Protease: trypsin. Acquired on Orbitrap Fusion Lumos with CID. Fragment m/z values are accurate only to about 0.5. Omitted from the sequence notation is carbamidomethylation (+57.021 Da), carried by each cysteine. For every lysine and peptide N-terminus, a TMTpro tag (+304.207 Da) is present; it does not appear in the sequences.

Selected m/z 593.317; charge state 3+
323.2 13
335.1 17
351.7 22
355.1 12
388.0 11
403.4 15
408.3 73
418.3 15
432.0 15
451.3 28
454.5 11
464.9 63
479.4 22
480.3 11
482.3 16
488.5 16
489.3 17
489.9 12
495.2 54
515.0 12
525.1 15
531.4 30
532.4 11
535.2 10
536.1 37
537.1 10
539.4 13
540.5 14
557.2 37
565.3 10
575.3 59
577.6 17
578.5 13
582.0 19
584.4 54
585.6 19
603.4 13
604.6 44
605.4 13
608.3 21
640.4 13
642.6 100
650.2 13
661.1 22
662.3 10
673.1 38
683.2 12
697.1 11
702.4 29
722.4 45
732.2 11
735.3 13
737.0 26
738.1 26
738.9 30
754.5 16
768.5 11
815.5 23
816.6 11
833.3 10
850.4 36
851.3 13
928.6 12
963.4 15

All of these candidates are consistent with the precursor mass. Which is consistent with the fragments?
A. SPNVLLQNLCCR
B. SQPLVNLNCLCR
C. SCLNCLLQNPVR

SPNVLLQNLCCR, option A. b and y ions matched in the spectrum: 12 for A, 5 for B and 1 for C.

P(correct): 99%
Matched peaks: {"642.6": "b(9)(2+)", "464.9": "b(6)(2+)", "575.3": "a(3)", "495.2": "y(3)", "722.4": "y(5) or b(10)(2+)", "850.4": "y(6)", "702.4": "b(4)", "815.5": "b(5)", "608.3": "y(4)", "489.3": "b(2)", "335.1": "y(2)", "482.3": "y(7)(2+)", "963.4": "y(7)", "603.4": "b(3)", "851.3": "y(6) M+1", "928.6": "b(6)", "816.6": "b(5) M+1"}